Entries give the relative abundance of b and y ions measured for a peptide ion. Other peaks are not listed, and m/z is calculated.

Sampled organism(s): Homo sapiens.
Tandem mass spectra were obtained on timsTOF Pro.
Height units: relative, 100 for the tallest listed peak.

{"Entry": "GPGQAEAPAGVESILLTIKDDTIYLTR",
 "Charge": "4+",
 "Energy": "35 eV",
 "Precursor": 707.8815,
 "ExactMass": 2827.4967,
 "peakList": [[212.103, 85.1, "b3+"], [276.661, 82.8, "y4++"], [552.314, 100.0, "y4+"], [562.801, 93.3, "y9++"], [611.278, 58.2, "b7+"], [766.446, 53.0, "y6+"], [782.951, 53.7, "y13++"], [836.390, 53.0, "b10+"], [883.009, 78.4, "y15++"], [947.530, 36.6, "y16++"], [1064.501, 73.1, "b12+"], [1124.595, 88.0, "y9+"], [1451.810, 28.4, "y12+"]]}

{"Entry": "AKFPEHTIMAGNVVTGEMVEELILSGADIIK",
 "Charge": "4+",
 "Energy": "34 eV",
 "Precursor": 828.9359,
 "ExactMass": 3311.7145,
 "peakList": [[373.281, 57.9, "y3+"], [559.345, 82.1, "y5+"], [616.366, 100.0, "y6+"], [698.856, 61.4, "b13++"], [703.398, 73.1, "y7+"], [748.390, 80.7, "b14++"], [798.914, 50.3, "b15++"], [811.410, 28.3, "b7+"], [816.483, 66.9, "y8+"], [827.424, 81.4, "b16++"], [891.946, 44.8, "b17++"], [929.567, 72.4, "y9+"], [957.466, 68.9, "b18++"], [1042.651, 18.6, "y10+"], [1071.522, 64.8, "b20++"], [1126.571, 64.2, "b10+"], [1136.043, 33.1, "b21++"], [1171.693, 28.3, "y11+"], [1192.585, 24.1, "b22++"], [1249.127, 33.8, "b23++"], [1251.663, 51.7, "y24++"], [1300.736, 67.6, "y12+"], [1396.704, 9.0, "b13+"], [1470.728, 57.2, "b28++"], [1495.773, 70.4, "b14+"]]}

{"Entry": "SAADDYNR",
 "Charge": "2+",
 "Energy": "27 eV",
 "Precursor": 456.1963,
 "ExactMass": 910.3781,
 "peakList": [[452.225, 59.6, "y3+"], [567.252, 52.5, "y4+"], [682.279, 61.6, "y5+"], [737.274, 26.8, "b7+"], [753.316, 100.0, "y6+"], [824.353, 42.9, "y7+"]]}

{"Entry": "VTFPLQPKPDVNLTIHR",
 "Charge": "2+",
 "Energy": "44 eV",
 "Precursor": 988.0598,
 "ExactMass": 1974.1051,
 "peakList": [[445.245, 30.5, "b4+"], [686.387, 36.5, "b6+"], [783.440, 19.8, "b7+"], [911.535, 55.9, "b8+"], [1064.585, 100.0, "y9+"], [1289.732, 66.5, "y11+"], [1417.791, 27.9, "y12+"]]}

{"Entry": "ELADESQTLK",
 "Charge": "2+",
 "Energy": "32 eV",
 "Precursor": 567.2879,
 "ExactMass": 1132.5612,
 "peakList": [[243.134, 30.3, "b2+"], [361.245, 54.2, "y3+"], [429.198, 35.6, "b4+"], [489.303, 22.3, "y4+"], [558.241, 28.8, "b5+"], [576.335, 66.9, "y5+"], [705.378, 78.0, "y6+"], [820.405, 84.2, "y7+"], [891.442, 100.0, "y8+"]]}

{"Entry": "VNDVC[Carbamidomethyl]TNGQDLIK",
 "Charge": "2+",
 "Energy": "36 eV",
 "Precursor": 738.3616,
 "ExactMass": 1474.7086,
 "peakList": [[329.146, 53.1, "b3+"], [373.281, 47.3, "y3+"], [428.214, 44.4, "b4+"], [488.308, 35.6, "y4+"], [588.245, 28.0, "b5+"], [673.388, 29.3, "y6+"], [787.431, 44.8, "y7+"], [888.479, 39.3, "y8+"], [988.415, 64.5, "b9+"], [1048.509, 100.0, "y9+"], [1147.578, 4.2, "y10+"], [1262.604, 18.0, "y11+"]]}

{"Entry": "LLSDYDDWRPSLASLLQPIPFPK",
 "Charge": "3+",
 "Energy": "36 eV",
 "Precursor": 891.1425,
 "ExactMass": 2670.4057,
 "peakList": [[244.166, 48.5, "y2+"], [391.234, 63.6, "y3+"], [429.234, 31.5, "b4+"], [470.287, 50.3, "y8++"], [488.287, 73.9, "y4+"], [570.345, 55.8, "y10++"], [698.424, 100.0, "y6+"], [754.448, 51.5, "y14++"], [810.389, 49.7, "b14++"], [822.352, 13.3, "b7+"], [826.482, 54.0, "y7+"], [832.498, 56.3, "y15++"], [866.931, 33.9, "b15++"], [923.473, 55.8, "b16++"], [925.538, 53.3, "y16++"], [939.566, 35.2, "y8+"], [987.502, 67.9, "b17++"], [1036.028, 48.5, "b18++"], [1040.565, 73.9, "y18++"], [1052.650, 14.6, "y9+"], [1122.097, 53.3, "y19++"], [1139.682, 27.9, "y10+"], [1223.126, 69.1, "y21++"], [1279.668, 36.4, "y22++"]]}

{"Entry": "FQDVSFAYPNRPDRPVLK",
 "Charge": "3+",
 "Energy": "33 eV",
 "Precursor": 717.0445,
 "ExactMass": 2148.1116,
 "peakList": [[276.134, 32.5, "b2+"], [391.161, 35.2, "b3+"], [456.318, 19.6, "y4+"], [490.230, 33.4, "b4+"], [596.352, 28.0, "y10++"], [612.419, 40.1, "y5+"], [677.883, 3.6, "y11++"], [713.402, 35.2, "y12++"], [786.936, 34.9, "y13++"], [795.367, 19.9, "b7+"], [824.499, 25.9, "y7+"], [830.452, 31.6, "y14++"], [879.986, 29.5, "y15++"], [937.500, 100.0, "y16++"], [945.468, 27.1, "b16++"], [1001.529, 23.5, "y17++"], [1002.010, 19.6, "b17++"]]}

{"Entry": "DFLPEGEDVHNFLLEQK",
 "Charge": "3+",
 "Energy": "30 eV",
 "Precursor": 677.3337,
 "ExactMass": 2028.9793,
 "peakList": [[263.103, 75.2, "b2+"], [275.171, 100.0, "y2+"], [564.314, 73.7, "y9++"], [686.349, 24.8, "y11++"], [714.859, 67.1, "y12++"], [779.381, 87.6, "y13++"], [827.907, 96.3, "y14++"], [884.449, 6.6, "y15++"], [891.493, 59.9, "y7+"], [1028.552, 44.5, "y8+"]]}

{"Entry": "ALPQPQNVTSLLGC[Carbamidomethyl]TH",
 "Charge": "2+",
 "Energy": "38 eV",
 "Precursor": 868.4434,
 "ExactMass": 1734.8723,
 "peakList": [[257.124, 95.2, "y2+"], [474.177, 82.5, "y4+"], [700.345, 68.9, "y6+"], [787.377, 53.4, "y7+"], [888.424, 100.0, "y8+"], [1101.536, 47.6, "y10+"], [1326.647, 40.8, "y12+"]]}

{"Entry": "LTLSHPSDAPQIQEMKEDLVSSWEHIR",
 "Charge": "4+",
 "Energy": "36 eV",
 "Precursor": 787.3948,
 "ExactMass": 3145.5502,
 "peakList": [[425.262, 89.7, "y3+"], [426.217, 100.0, "b8++"], [457.728, 93.4, "y7++"], [510.261, 65.4, "b10++"], [552.314, 64.0, "b5+"], [554.305, 89.0, "y4+"], [574.291, 14.0, "b11++"], [649.367, 45.6, "b6+"], [736.399, 56.6, "b7+"], [740.384, 62.5, "y5+"], [749.886, 83.8, "y12++"], [759.383, 48.5, "b14++"], [815.406, 59.6, "y13++"], [827.416, 47.8, "y6+"], [851.426, 52.9, "b8+"], [879.928, 56.6, "y14++"], [914.448, 50.0, "y7+"], [922.463, 48.5, "b9+"], [943.957, 88.2, "y15++"], [1010.986, 70.6, "b18++"], [1013.516, 39.7, "y8+"], [1019.516, 56.6, "b10+"], [1067.528, 64.0, "b19++"], [1113.055, 58.8, "y18++"], [1147.574, 39.7, "b11+"], [1148.573, 37.5, "y19++"], [1260.658, 40.4, "b12+"], [1298.129, 64.0, "y22++"], [1370.670, 7.4, "y11+"]]}

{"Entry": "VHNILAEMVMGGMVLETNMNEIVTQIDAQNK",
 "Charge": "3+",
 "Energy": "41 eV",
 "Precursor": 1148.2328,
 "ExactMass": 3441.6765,
 "peakList": [[575.278, 66.7, "y5+"], [577.346, 100.0, "b5+"], [648.383, 43.5, "b6+"], [688.362, 51.9, "y6+"], [692.333, 89.8, "b13++"], [741.867, 98.1, "b14++"], [777.425, 34.3, "b7+"], [798.409, 82.4, "b15++"], [816.421, 51.9, "y7+"], [908.466, 60.2, "b8+"], [913.454, 82.4, "b17++"], [917.469, 65.7, "y8+"], [1007.534, 31.5, "b9+"], [1016.537, 69.4, "y9+"], [1096.040, 98.1, "y19++"]]}

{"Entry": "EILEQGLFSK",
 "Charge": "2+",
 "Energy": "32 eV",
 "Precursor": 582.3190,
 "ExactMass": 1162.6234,
 "peakList": [[234.145, 17.6, "y2+"], [243.134, 21.9, "b2+"], [356.218, 7.7, "b3+"], [381.213, 52.7, "y3+"], [485.261, 11.0, "b4+"], [494.297, 13.3, "y4+"], [551.319, 37.0, "y5+"], [670.341, 11.2, "b6+"], [679.377, 21.0, "y6+"], [783.425, 8.5, "b7+"], [808.420, 86.5, "y7+"], [921.504, 100.0, "y8+"], [930.493, 11.4, "b8+"], [1034.588, 8.9, "y9+"]]}

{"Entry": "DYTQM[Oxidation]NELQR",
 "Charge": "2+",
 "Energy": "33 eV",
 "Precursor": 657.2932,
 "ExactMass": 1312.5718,
 "peakList": [[303.178, 51.5, "y2+"], [655.239, 90.3, "b5+"], [659.347, 100.0, "y5+"], [806.383, 70.8, "y6+"], [934.441, 72.8, "y7+"], [1035.489, 50.5, "y8+"]]}